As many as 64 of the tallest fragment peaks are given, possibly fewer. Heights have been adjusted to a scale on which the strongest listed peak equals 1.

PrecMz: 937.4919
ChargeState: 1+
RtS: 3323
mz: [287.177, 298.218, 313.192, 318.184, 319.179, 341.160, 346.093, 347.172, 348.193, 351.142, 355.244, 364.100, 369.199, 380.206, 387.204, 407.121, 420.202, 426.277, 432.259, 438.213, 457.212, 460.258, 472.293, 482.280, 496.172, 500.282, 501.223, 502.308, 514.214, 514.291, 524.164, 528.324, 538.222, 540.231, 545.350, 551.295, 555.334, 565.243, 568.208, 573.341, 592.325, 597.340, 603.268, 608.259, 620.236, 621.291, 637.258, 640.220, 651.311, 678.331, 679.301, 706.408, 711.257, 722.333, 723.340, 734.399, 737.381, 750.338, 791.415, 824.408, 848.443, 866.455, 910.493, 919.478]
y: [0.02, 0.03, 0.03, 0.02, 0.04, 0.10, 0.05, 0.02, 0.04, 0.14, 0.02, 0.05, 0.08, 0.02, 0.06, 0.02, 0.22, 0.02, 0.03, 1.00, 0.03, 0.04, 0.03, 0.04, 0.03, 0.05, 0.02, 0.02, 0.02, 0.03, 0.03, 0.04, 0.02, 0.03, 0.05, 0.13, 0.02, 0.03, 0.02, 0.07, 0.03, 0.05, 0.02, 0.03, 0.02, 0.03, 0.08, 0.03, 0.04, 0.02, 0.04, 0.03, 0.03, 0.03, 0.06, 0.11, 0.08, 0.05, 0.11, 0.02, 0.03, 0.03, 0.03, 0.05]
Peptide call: LSWLPHGGA - 99%
Chemical formula: C44H64N12O11 | Monoisotopic mass: 936.4818 Da | Mass error: +3.1 ppm | Share of listed intensity explained: 49% | Bonds covered: 8 of 8 | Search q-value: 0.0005 | Protein match: Growth/differentiation factor 15 (GDF15, Q99988) | Organism: Homo sapiens | Observed mass: 936.485 Da
Ions assigned: 438.213: y(5), 551.295: y(6), 791.415: b(7), 734.399: b(6), 341.160: y(4), 737.381: y(7), 387.204: b(3), 597.340: b(5), 919.478: precursor-H2O, 500.282: b(4), 482.280: b(4)-H2O, 472.293: a(4), 848.443: b(8), 706.408: a(6), 824.408: y(8)

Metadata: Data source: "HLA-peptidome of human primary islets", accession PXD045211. The biological source of the sample is Homo sapiens. Sample preparation did not include digestion with a protease. Which instrument? timsTOF SCP.